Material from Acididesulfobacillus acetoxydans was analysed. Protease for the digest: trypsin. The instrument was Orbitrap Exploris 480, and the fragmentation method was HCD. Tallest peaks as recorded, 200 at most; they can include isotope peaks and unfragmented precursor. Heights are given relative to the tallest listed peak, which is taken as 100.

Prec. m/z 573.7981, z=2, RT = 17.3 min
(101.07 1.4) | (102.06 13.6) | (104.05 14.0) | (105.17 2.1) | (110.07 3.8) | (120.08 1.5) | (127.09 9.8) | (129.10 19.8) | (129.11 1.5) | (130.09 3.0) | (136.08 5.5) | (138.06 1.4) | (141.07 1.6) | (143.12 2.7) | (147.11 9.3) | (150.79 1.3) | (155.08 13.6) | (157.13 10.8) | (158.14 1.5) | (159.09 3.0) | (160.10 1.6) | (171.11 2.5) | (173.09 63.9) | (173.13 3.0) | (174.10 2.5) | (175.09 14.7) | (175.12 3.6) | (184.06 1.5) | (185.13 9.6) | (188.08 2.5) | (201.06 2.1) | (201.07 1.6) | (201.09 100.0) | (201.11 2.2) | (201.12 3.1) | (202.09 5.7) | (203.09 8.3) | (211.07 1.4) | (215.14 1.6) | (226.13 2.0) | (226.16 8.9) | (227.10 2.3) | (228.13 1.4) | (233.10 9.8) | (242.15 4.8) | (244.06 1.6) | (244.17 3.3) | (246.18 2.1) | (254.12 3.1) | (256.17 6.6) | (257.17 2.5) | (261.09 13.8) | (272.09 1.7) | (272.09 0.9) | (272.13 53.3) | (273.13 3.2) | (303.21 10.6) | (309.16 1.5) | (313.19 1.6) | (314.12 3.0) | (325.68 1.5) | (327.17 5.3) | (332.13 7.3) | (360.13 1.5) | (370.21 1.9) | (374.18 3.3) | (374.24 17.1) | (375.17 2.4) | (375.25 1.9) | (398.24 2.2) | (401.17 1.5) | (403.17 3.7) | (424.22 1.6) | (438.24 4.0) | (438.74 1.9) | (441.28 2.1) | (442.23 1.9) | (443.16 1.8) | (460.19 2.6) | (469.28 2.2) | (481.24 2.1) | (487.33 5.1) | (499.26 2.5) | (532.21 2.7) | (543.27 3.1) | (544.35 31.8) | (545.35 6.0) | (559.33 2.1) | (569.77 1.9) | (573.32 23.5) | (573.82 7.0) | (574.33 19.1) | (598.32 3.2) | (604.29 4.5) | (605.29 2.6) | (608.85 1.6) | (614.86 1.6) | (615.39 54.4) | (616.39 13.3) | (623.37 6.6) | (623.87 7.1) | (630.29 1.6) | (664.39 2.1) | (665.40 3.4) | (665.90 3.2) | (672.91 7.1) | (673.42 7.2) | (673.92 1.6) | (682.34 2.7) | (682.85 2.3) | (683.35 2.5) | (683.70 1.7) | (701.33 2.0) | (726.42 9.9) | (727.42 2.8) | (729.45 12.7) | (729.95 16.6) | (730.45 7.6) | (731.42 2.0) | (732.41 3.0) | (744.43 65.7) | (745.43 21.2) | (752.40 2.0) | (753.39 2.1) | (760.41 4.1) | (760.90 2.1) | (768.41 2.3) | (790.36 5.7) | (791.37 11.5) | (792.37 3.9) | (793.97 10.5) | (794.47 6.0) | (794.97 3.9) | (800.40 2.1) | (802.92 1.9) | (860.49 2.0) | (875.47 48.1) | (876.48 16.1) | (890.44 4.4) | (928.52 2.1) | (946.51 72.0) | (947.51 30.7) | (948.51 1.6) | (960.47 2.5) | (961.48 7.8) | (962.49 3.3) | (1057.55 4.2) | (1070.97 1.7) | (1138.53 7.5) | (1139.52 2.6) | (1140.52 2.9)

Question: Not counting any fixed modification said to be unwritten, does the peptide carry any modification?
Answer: No, nothing to report.

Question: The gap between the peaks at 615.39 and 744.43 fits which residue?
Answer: The spacing of 129.04 matches glutamate (E), whose residue mass is 129.04.

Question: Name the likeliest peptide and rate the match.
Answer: AEAMEAGLAGVK
Posterior probability: 0.99

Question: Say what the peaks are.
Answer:
* 102.06 = imm. E
* 104.05 = imm. M
* 129.10 = y1-H2O
* 130.09 = y1-NH3
* 143.12 = int(GL-CO)
* 147.11 = y1
* 157.13 = int(LA-CO)
* 158.14 = int(LA-CO) M+1
* 171.11 = int(GL)
* 173.09 = a2
* 174.10 = a2 M+1
* 175.09 = int(AM-CO)
* 185.13 = int(LA)
* 201.09 = b2
* 202.09 = b2 M+1
* 203.09 = int(AM)
* 228.13 = int(AGV)
* 233.10 = int(ME-CO)
* 242.15 = int(AGL)
* 246.18 = y2
* 254.12 = b3-H2O
* 261.09 = int(ME)
* 272.13 = b3
* 273.13 = b3 M+1
* 303.21 = y3
* 314.12 = int(EAM-H2O)
* 332.13 = int(EAM)
* 374.24 = y4
* 375.17 = a4
* 375.25 = y4 M+1
* 403.17 = b4
* 438.24 = y9 2+
* 438.74 = y9 2+ M+1
* 487.33 = y5
* 532.21 = b5
* 544.35 = y6
* 545.35 = y6 M+1
* 615.39 = y7
* 616.39 = y7 M+1
* 726.42 = y8-H2O
* 727.42 = y8-H2O M+1
* 744.43 = y8
* 745.43 = y8 M+1
* 875.47 = y9
* 876.48 = y9 M+1
* 946.51 = y10
* 947.51 = y10 M+1
* 948.51 = y10 M+2

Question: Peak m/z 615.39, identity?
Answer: m/z 615.39, ion y7, the last 7 residues (AGLAGVK), charge 1+.

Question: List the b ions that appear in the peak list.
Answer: b2, b3, b4 and b5.

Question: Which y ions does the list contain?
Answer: y1, y2, y3, y4, y5, y6, y7, y8, y9 and y10.

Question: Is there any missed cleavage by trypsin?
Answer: Zero.